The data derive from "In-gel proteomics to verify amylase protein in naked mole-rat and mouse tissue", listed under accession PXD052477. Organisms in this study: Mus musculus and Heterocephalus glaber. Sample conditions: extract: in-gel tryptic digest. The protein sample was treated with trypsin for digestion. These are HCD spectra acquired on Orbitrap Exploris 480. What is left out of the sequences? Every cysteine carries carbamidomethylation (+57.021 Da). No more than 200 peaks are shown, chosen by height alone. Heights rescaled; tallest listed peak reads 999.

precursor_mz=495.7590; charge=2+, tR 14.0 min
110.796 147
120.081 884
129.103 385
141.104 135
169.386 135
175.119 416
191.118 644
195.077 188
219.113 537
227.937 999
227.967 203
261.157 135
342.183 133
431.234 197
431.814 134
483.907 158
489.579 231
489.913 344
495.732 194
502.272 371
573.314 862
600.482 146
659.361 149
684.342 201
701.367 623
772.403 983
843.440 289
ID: FAAQAAQQR
Est. probability: 99%
Modified residues: none
Precursor error: -0.8 ppm
From protein: Copine-1 (Cpne1, Q8C166)
Protein positions: 400-408
Order taken from the database: none
Fragment matches: {"120.081": "Imm-F", "175.119": "y1", "191.118": "a2", "219.113": "b2", "431.234": "y3", "502.272": "y4", "573.314": "y5", "684.342": "y6-NH3", "701.367": "y6", "772.403": "y7", "843.440": "y8"}